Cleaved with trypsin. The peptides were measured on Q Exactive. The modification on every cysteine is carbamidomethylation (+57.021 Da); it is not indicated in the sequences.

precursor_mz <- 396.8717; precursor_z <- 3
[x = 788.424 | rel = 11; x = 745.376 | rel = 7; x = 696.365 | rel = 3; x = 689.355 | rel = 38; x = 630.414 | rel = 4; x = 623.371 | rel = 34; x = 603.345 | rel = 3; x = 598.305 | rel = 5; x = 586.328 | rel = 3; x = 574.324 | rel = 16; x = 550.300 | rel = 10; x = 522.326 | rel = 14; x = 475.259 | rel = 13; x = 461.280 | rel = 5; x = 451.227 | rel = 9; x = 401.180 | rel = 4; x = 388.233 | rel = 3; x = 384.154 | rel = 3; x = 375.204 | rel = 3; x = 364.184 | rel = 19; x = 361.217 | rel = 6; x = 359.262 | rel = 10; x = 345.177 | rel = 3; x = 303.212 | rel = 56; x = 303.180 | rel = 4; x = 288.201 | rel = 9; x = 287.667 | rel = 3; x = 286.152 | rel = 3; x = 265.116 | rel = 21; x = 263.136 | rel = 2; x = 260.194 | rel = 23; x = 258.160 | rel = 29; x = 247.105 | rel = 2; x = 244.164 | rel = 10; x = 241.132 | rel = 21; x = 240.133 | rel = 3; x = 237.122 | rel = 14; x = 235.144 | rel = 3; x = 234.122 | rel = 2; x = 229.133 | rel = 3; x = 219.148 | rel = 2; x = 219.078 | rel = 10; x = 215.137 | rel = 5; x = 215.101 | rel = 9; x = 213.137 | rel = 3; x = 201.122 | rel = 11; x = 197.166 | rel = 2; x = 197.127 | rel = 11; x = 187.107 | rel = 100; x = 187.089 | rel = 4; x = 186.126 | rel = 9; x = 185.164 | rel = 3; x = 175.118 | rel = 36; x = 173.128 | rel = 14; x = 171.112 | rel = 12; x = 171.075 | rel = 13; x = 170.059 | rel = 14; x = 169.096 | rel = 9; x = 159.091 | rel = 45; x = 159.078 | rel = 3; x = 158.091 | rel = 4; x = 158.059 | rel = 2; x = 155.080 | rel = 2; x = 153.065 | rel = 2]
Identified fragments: 175.118 is y1 +R; 303.212 is y2 +K; 475.259 is y4 +GD; 574.324 is y5 +V; 287.667 is y5²⁺; 689.355 is y6 +D; 345.177 is y6²⁺; 788.424 is y7 +V; 215.101 is b2 +DV; 401.180 is b3 +W; 158.091 is y1-NH3; 187.107 is a2; 258.160 is internal VW-CO; 286.152 is internal VW; 159.091 is immonium W
Candidate: DVWVDVGDKR - 99%
Mods: none | Chemical formula: C52H81N15O17 | Calculated monoisotopic mass: 1187.5935 Da | Backbone bonds with an ion: 7 of 9 | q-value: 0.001 | Neutral mass: 1187.593 Da | Stretches of unproven order: D1-V2, G7-D8